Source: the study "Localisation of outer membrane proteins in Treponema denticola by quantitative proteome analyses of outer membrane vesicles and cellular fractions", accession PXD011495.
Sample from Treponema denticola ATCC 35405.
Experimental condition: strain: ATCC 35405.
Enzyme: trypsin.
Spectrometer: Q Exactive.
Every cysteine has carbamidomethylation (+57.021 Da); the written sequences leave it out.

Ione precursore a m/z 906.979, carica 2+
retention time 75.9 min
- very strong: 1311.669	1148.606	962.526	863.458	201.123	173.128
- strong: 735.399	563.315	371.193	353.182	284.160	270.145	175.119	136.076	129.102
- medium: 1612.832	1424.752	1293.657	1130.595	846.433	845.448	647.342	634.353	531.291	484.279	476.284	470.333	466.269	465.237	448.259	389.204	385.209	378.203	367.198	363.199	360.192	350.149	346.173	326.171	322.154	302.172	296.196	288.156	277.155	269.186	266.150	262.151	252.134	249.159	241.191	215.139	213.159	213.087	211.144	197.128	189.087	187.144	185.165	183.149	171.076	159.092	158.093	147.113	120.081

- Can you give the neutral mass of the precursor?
  It is 1811.943 Da, since (m/z − 1.00728) × 2 gives that value.

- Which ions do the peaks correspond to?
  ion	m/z
y1 +R	175.119
y2 +S	262.151
y3 +T	363.199
y4 +L	476.284
y5 +S	563.315
y6 +A	634.353
y7 +T	735.399
y8 +Q	863.458
y9 +V	962.526
y10 +W	1148.606
y11 +Y	1311.669
y12 +L	1424.752
y14 +ST	1612.832
b2 +TV	201.123
b3 +S	288.156
b4 +T	389.204
y1-NH3	158.093
y3-NH3	346.173
y8-H2O	845.448
y8-NH3	846.433
y10-H2O	1130.595
y11-H2O	1293.657
b3-H2O	270.145
b4-H2O	371.193
b5-H2O	484.279
b6-H2O	647.342
a2	173.128
ST-H2O internal	171.076
TL-CO internal	187.144
ST internal	189.087
TL-H2O internal	197.128
TL internal	215.139
LY-CO internal	249.159
LY internal	277.155
STL-H2O internal	284.160
STL internal	302.172
YW-CO internal	322.154
YW internal	350.149
TLY-H2O internal	360.192
TLY internal	378.203
STLY internal	465.237
imm. Y	136.076
imm. W	159.092

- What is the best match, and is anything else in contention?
  TVSTLYWVQTASLTSR
Est. probability: 99%
Close rivals: n/a

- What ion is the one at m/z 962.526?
  The m/z 962.526 peak is y9, meaning the last 9 residues (VQTASLTSR), charge 1+.

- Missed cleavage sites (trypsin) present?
  Zero missed sites.

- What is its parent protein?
  Sporulation related repeat protein (TDE_1639, Q73M70), residues 193 to 208.